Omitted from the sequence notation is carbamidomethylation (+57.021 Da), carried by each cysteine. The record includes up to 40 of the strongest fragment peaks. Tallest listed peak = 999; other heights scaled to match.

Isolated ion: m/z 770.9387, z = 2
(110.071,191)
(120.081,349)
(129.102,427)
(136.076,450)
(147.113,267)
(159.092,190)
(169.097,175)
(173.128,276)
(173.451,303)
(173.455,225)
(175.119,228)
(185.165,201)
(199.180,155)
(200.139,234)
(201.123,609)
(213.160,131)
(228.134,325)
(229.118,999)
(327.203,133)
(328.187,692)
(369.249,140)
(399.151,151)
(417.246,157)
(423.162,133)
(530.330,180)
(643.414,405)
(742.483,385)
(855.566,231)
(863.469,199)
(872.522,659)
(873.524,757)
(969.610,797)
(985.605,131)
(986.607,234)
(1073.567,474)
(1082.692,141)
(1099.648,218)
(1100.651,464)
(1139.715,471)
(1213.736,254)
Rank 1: EGNTGINLVLLIER, probability 0.99
Modified residues: none
Calculated mass: 1539.8621 Da
Precursor mass error: +0.5 ppm
Explained intensity: 24%
Protein match: Small ribosomal subunit protein uS4 (rpsD, A0AA86E0M6)
Protein positions: 85-98
Species: Sulfurospirillum multivorans
Matched peaks: 175.119 is y1 | 327.203 is internal NLV | 417.246 is y3 | 530.330 is y4 | 643.414 is y5 | 742.483 is y6 | 855.566 is y7 | 969.610 is y8 | 1082.692 is y9 | 1139.715 is y10
Probably mixed in: DLVLNIGQINTLVK [z=2] - 147.113 is y1 | 229.118 is b2 | 328.187 is b3 | 872.522 is y8 | 985.605 is y9 | 1099.648 is y10

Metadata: Species in the dataset: Sulfurospirillum multivorans and Sulfurospirillum cavolei NBRC 109482. Experimental condition: material: cells; extract: crude extract, short SDS gel cleanup. Proteolysis: trypsin. Recorded with HCD fragmentation (instrument: Orbitrap Fusion).